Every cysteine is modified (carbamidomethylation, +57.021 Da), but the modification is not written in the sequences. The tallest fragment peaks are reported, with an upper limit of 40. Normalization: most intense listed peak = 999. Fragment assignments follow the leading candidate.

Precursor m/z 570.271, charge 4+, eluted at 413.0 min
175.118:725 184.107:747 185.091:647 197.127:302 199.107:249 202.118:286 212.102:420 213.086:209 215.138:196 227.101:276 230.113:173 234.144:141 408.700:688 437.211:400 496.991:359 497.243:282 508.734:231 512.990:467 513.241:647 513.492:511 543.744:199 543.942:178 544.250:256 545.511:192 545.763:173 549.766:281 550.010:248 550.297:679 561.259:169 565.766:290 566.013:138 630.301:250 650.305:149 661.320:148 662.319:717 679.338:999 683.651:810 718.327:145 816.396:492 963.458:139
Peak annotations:
175.118: y1 +R
437.211: y3 +FD
550.297: y4 +I
679.338: y5 +E
816.396: y6 +H
408.700: y6 2+
963.458: y7 +F
683.651: y16 3+
512.990: y16 4+
230.113: b2 +QT
565.766: b9 2+
661.320: y5-H2O
662.319: y5-NH3
212.102: b2-H2O
213.086: b2-NH3
202.118: a2
566.013: p-NH3 4+
199.107: internal TP
227.101: internal PE
513.241: y16 4+ 13C
513.492: y16 4+ 13C2
Assignment: QTPEEM[+15.9949]RLENAFHEIFDR, probability 0.90
Formula: C98H148N28O33S | Intensity explained: 65% | Cleavages seen: 8 of 17 | Protein match: Calpain-3 (TRIADDRAFT_63582, B3RJS5) | Order taken from the database: Q1-T2, P3-E9, N10-A11, F16-D17

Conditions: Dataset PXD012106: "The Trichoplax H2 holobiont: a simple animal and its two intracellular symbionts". The sample was obtained from Trichoplax sp. H2. Experimental condition: material: whole animals. Proteins were digested with trypsin. Note that the data were acquired on Q Exactive with HCD fragmentation.